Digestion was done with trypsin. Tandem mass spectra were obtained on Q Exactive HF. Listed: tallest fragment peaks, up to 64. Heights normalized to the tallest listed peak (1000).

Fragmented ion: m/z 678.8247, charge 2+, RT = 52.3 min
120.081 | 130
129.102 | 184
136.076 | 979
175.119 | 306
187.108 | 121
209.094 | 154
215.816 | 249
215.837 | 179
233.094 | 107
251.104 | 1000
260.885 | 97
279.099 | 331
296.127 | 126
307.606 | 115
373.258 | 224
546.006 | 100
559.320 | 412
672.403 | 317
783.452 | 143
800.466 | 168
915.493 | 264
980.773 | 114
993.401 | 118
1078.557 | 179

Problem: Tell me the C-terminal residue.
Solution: R, that is, arginine.

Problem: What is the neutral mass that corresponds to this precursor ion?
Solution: 1355.635 Da, found by subtracting 1.00728 from the m/z and multiplying the difference by 2.

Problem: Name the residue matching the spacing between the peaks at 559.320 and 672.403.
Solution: The distance between the peaks is 113.083, which fits the residue mass of leucine or isoleucine (L/I), 113.084.

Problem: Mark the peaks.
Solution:
| m/z | ion |
|---|---|
| 175.12 | y1 |
| 373.26 | y3 |
| 559.32 | y5 |
| 672.40 | y6 |
| 800.47 | y7 |
| 915.49 | y8 |
| 1078.56 | y9 |
| 279.10 | b2 |
| 251.10 | a2 |
| 136.08 | Imm-Y |

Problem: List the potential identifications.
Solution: DYYDQIADVVR (confident, 99%)